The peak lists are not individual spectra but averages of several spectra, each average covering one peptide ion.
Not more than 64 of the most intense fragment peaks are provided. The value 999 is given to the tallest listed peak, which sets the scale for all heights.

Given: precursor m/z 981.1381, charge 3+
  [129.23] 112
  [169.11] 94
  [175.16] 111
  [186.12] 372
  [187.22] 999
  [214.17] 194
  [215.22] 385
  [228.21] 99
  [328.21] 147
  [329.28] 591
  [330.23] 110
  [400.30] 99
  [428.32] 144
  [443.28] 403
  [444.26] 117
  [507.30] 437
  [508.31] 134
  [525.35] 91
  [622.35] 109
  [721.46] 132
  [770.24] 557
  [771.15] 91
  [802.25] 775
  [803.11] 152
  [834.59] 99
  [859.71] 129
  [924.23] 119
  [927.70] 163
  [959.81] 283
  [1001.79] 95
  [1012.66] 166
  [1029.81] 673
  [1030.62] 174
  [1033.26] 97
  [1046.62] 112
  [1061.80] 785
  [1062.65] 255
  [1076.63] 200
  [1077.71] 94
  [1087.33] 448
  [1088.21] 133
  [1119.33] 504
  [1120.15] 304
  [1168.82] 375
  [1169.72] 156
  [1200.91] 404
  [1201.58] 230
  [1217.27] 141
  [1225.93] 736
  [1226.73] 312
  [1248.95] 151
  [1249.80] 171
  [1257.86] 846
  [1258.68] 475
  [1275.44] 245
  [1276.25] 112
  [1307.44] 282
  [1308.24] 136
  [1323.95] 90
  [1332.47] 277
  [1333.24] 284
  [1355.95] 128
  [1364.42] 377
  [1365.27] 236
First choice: TINVNYDGFAEDVRVGDELLVDGGM[Oxidation]AR, probability 99%
Modifications: oxidation on M25
Cleavages seen: 18 of 26
Identified fragments:
- y1+, 175.16
- a2+, 187.22
- b2+, 215.22
- y2-H2O+, 228.21
- b3+, 329.28
- a4+, 400.30
- b4+, 428.32
- y5+, 507.30
- y5+ isotope, 508.31
- b5-NH3+, 525.35
- y6+, 622.35
- y7+, 721.46
- y15++, 802.25
- y8+, 834.59
- y16++, 859.71
- y17++, 924.23
- y18++, 959.81
- y19++, 1033.26
- y20++, 1061.80
- y10+, 1076.63
- y10+ isotope, 1077.71
- y21++, 1119.33
- y22++, 1200.91
- y23++, 1257.86
- b24++, 1275.44
- y24++, 1307.44
- y25++, 1364.42

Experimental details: Sample source (organism): Zea mays. Ions fragmented via HCD. The fragment scans are low resolution (about ±0.5 m/z).